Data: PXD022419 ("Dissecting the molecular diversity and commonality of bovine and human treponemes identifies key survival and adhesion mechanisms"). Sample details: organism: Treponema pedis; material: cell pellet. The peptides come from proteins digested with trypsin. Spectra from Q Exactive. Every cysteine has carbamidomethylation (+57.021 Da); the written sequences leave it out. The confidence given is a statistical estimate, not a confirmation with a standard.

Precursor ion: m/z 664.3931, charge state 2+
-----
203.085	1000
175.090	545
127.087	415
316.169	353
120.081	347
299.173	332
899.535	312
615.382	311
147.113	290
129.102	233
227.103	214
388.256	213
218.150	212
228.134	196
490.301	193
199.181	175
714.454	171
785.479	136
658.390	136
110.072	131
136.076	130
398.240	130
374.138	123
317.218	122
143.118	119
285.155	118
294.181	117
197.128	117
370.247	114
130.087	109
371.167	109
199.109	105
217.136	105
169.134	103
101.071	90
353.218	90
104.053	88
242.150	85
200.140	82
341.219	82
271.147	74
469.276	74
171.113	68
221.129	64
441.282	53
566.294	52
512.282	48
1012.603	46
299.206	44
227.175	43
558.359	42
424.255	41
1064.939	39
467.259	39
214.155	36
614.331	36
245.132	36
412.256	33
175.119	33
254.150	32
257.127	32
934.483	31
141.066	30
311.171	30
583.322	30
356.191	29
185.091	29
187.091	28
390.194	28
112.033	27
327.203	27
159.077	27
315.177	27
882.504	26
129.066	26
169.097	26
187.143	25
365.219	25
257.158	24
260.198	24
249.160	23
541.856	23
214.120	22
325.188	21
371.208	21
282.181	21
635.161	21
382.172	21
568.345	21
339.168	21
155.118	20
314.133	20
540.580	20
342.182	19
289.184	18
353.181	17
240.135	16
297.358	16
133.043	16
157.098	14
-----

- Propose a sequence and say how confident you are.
  AMLLNAVGGIAVAK, probability 99%

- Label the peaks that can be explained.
  m/z 104.053: imm M
m/z 129.102: y1-H2O
m/z 130.087: y1-NH3
m/z 143.118: AV-CO internal
m/z 147.113: y1
m/z 157.098: VG internal
m/z 171.113: AV internal
m/z 175.090: a2
m/z 199.181: LL-CO internal
m/z 200.140: y2-H2O
m/z 203.085: b2
m/z 214.120: VGG internal
m/z 217.136: ML-CO internal
m/z 218.150: y2
m/z 227.175: LL internal
m/z 228.134: LN internal
m/z 242.150: GIA internal
m/z 245.132: ML internal
m/z 285.155: NAV internal
m/z 299.173: LNA internal
m/z 299.206: y3-H2O
m/z 316.169: b3
m/z 317.218: y3
m/z 327.203: VGGI internal
m/z 341.219: LLN internal
m/z 370.247: y4-H2O
m/z 388.256: y4
m/z 398.240: LNAV internal
m/z 412.256: LLNA internal
m/z 558.359: y6
m/z 614.331: b6
m/z 615.382: y7
m/z 714.454: y8
m/z 785.479: y9
m/z 882.504: y10-NH3
m/z 899.535: y10
m/z 1012.603: y11

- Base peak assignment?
  m/z 203.085 = b2; the first 2 residues (AM), charge 1+.

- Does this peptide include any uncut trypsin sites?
  The peptide contains none.